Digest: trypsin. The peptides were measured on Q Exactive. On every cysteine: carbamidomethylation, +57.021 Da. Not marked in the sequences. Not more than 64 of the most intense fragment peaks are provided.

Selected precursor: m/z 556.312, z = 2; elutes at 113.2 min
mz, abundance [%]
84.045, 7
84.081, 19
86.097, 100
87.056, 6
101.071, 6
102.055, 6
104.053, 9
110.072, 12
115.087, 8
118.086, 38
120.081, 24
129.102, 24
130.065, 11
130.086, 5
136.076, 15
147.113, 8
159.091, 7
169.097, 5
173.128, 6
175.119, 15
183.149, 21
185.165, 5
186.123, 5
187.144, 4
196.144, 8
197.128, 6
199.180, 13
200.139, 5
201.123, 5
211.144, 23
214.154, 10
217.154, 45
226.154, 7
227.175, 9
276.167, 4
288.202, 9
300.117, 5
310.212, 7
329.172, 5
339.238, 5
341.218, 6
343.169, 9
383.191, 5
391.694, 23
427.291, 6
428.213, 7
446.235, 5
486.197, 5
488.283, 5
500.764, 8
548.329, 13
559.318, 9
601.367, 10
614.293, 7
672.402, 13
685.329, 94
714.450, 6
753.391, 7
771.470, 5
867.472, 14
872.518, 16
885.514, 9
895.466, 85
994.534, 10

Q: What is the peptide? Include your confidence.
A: KPSDWAPLVV
Estimated confidence: high, 99%

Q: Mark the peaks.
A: 84.081 (immonium K-NH3) | 86.097 (immonium L/I) | 118.086 (y1) | 159.091 (immonium W) | 169.097 (int(AP)) | 183.149 (int(PL-CO)) | 211.144 (int(PL)) | 217.154 (y2) | 226.154 (b2) | 300.117 (int(PSD)) | 310.212 (int(PLV)) | 343.169 (b6++) | 391.694 (b7++) | 427.291 (y4) | 428.213 (b4) | 486.197 (int(PSDW)) | 614.293 (b5) | 685.329 (b6) | 867.472 (a8) | 895.466 (b8) | 994.534 (b9)

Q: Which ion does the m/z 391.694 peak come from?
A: The peak at m/z 391.694 comes from b7++, that is, the first 7 residues (KPSDWAP), charge 2+.

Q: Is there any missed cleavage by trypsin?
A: Missed sites: 0.

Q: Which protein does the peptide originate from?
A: Branched-chain-amino-acid aminotransferase (BCAT2, A0A671XCP9), residues 381 to 390.

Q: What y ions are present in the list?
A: y1, y2 and y4.